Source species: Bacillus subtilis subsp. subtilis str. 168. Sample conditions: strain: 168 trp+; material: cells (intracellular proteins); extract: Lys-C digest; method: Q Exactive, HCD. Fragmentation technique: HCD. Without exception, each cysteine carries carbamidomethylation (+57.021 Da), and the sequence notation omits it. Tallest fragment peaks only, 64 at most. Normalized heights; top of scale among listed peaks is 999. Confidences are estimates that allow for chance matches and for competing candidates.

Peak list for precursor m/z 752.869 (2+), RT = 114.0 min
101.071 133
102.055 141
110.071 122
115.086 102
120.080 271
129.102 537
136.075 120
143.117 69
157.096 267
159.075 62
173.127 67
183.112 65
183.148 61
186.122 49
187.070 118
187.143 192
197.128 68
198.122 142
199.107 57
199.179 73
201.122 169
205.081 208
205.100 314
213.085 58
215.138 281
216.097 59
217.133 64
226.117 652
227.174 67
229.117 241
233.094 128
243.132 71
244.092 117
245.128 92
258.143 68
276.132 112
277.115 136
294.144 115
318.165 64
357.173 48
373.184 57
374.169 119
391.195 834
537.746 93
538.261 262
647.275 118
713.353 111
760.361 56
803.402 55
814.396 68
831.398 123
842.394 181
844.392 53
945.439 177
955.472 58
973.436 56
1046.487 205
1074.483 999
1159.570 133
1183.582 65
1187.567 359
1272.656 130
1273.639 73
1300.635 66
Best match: TMEERLANEILDA [very strong]
Elemental formula: C62H105N17O24S
Theoretical neutral mass: 1503.7239 Da
Matched intensity: 33%
Bond coverage: 8 of 12
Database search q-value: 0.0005
Species: Bacillus subtilis
Measured neutral mass: 1503.723 Da
Stretches of unproven order: T1-M2, E3-R5, D12-A13
Peak identities: 1074.483: b9; 1187.567: b10; 205.100: a2; 205.081: y2; 1046.487: a9; 945.439: b8; 102.055: imm. E; 1159.570: a10; 233.094: b2; 831.398: b7; 187.070: y2-18; 647.275: b5; 537.746: b9^2; 318.165: y3; 760.361: b6; 803.402: a7; 357.173: internal-NEI